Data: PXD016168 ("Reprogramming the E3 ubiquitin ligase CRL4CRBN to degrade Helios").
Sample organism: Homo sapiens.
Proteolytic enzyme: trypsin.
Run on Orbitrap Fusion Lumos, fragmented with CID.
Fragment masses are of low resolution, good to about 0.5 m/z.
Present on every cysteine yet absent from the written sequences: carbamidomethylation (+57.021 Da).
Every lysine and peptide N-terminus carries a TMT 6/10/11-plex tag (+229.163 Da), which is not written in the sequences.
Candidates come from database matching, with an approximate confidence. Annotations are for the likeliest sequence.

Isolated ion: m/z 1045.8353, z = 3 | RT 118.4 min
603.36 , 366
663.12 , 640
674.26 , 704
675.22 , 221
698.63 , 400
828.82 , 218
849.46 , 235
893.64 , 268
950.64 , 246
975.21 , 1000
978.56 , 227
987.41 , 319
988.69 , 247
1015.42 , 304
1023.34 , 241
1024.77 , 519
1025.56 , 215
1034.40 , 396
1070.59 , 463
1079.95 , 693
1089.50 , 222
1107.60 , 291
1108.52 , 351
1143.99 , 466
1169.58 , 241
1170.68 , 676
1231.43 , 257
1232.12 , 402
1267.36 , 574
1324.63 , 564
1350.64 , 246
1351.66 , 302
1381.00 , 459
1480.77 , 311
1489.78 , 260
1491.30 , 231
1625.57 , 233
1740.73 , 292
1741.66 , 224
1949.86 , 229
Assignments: 603.36 y3, 849.46 y5, 978.56 y6, 1107.60 y7, 1350.64 y9, 1740.73 y12, 975.21 y14^2, 1024.77 y15^2, 1231.43 y19^2, 674.26 b4, 987.41 b7, 1324.63 b10, 663.12 b10^2, 698.63 b11^2, 828.82 b13^2, 893.64 b14^2, 950.64 b15^2, 1015.42 b16^2, 1079.95 b17^2, 1143.99 b18^2, 1267.36 b20^2, 1381.00 b22^2, 1089.50 y7-H2O, 1169.58 b9-H2O, 1070.59 b17-H2O^2 or b8-H2O, 675.22 b4 iso1, 1741.66 y12 iso1
Putative IDs: {"AEEDLSITVHATCENEEEMDNLK": 0.99}
Modified residues: only the fixed ones; Elemental formula: C124[13C]8H213N31[15N]2O50S2; Calculated monoisotopic mass: 3134.4790 Da; Precursor error: +1.6 ppm; Share of listed intensity explained: 72%; Protein match: Integrin alpha-4 (ITGA4, P13612); Protein positions: 738-760; Species: Homo sapiens; Observed mass: 3134.484 Da